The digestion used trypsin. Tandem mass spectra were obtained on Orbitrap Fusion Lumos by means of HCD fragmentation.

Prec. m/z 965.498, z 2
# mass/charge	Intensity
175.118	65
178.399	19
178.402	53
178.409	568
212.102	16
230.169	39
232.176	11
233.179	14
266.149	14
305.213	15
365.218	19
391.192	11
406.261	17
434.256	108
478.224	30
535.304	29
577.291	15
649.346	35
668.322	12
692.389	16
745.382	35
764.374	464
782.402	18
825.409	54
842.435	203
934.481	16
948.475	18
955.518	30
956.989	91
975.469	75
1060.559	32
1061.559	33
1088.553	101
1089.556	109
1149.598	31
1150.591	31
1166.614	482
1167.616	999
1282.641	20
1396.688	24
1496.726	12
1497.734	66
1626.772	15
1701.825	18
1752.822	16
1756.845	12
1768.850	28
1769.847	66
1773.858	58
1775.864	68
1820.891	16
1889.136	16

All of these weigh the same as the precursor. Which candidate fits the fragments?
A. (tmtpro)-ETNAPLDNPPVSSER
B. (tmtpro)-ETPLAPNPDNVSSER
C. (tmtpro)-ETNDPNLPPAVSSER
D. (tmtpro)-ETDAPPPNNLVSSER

Answer: C, (tmtpro)-ETNDPNLPPAVSSER.

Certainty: 0.99
Fragment assignments: y1 175.118; internal PN 212.102; internal PPA 266.149; intact tag 305.213; internal PPAV 365.218; y3 391.192; a1 406.261; b1 434.256; y4 478.224; b2 535.304; y5 577.291; b3 649.346; y7 745.382; b4 764.374; y8-NH3 825.409; y8 842.435; y9 955.518; b6 975.469; a7 1060.559; a7 iso1 1061.559; b7 1088.553; b7 iso1 1089.556; y11 1166.614; y14 1496.726